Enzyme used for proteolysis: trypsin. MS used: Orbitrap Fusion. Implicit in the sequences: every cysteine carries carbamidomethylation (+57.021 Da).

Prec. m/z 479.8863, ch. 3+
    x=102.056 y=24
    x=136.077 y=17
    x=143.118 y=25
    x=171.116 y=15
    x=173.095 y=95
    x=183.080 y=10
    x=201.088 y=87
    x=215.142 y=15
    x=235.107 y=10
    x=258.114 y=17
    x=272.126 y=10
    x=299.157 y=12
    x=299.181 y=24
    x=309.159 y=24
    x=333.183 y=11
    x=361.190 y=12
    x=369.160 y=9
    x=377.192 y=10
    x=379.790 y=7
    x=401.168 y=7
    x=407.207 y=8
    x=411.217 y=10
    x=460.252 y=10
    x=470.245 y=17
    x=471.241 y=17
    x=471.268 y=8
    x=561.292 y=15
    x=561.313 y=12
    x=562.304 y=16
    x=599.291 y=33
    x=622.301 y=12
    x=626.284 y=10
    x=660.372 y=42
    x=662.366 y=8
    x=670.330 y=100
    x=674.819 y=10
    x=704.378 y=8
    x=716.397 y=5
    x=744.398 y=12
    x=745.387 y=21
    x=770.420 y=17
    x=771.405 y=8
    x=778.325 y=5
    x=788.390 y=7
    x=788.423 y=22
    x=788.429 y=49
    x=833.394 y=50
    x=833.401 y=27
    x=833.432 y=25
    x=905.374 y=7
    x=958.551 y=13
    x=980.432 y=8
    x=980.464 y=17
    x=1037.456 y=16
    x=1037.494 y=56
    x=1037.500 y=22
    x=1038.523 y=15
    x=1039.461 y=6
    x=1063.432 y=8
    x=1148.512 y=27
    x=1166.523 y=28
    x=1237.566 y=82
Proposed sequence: AEAEGFYAEHSAR
Probability: 0.99
Modified residues: none
Elemental formula: C62H88N18O22
Error: +3.5 ppm
Intensity explained: 50%
Observed mass: 1436.637 Da
Fragment matches:
y4: 470.25
y5: 599.29
y6: 670.33
y7: 833.39
y8: 980.46
y9: 1037.49
y10: 1166.52
y11: 1237.57
b2: 201.09
b3: 272.13
b4: 401.17
y10-H2O: 1148.51
b2-H2O: 183.08
a2: 173.10
int. YA: 235.11
imm. E: 102.06
imm. Y: 136.08